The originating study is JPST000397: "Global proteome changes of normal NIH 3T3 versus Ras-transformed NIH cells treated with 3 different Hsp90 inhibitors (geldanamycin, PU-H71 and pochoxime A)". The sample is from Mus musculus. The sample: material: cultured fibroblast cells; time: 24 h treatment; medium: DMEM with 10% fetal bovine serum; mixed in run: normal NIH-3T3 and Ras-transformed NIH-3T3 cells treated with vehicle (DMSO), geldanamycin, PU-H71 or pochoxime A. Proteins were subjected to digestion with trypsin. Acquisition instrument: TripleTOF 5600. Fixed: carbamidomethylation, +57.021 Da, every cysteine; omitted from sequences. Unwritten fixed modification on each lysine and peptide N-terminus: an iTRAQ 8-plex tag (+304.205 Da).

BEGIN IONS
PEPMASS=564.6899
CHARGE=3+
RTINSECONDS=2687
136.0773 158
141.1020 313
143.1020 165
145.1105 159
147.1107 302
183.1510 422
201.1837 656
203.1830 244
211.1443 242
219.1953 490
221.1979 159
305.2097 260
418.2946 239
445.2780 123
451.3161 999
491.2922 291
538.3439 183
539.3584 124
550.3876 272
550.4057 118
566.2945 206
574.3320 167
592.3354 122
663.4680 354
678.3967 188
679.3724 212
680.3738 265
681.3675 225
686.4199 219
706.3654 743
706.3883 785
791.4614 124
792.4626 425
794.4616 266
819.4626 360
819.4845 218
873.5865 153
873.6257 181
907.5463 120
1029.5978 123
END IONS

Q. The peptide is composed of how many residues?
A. Length: 9 residues.

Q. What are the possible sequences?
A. WTNIPLLVK
Conf.: near certain, 99%
Other contenders: n/a

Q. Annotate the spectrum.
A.
451.3161 y1
550.3876 y2
663.4680 y3
491.2922 b1
592.3354 b2
706.3883 b3
819.4626 b4
1029.5978 b6
574.3320 b2-H2O
305.2097 cleaved tag

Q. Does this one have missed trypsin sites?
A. None were missed.

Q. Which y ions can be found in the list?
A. y1, y2 and y3.

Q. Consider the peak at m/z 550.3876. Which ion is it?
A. m/z 550.3876 is labelled y2, which refers to the last 2 residues (VK), charge 1+.